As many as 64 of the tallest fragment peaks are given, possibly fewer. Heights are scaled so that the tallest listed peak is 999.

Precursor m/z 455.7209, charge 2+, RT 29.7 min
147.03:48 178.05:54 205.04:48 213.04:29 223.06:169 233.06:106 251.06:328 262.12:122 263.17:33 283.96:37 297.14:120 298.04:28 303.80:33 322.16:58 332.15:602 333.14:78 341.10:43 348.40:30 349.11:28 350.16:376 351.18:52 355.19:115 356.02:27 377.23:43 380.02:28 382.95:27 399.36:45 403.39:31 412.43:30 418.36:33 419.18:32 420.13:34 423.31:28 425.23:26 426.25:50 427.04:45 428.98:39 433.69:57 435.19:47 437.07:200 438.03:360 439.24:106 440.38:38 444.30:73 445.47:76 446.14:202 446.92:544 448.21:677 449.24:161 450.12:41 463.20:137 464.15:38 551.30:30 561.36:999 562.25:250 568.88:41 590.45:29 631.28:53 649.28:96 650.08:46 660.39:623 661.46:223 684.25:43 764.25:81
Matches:
1. M(diox)SVIWDK (90%)
Modifications: dioxidation on M1 | Chemical formula: C40H63N9O13S | Monoisotopic mass: 909.4266 Da | Precursor error: +0.7 ppm | Intensity explained: 70% | Backbone bonds with an ion: 5 of 6 | Precursor neutral mass: 909.427 Da | Order taken from the database: M1-S2
What each peak is: 147.03 is y1 | 223.06 is a2 | 233.06 is b2-H2O | 251.06 is b2 | 262.12 is y2 | 322.16 is a3 | 332.15 is b3-H2O | 350.16 is b3 | 351.18 is b3 isotope | 435.19 is a4 | 446.92 is parent-H2O++ | 448.21 is y3 | 449.24 is y3 isotope | 463.20 is b4 | 464.15 is b4 isotope | 561.36 is y4 | 562.25 is y4 isotope | 631.28 is b5-H2O | 649.28 is b5 | 650.08 is b5 isotope | 660.39 is y5 | 661.46 is y5 isotope | 764.25 is b6

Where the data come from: Conditions of this sample: organism: Homo sapiens; material: aortic valve tissue extracellular vesicles. Digestion protease: trypsin. The peptide ions were fragmented by CID; the mass spectrometer was Orbitrap Fusion Lumos. MS2 resolution: low (0.5 m/z tolerance).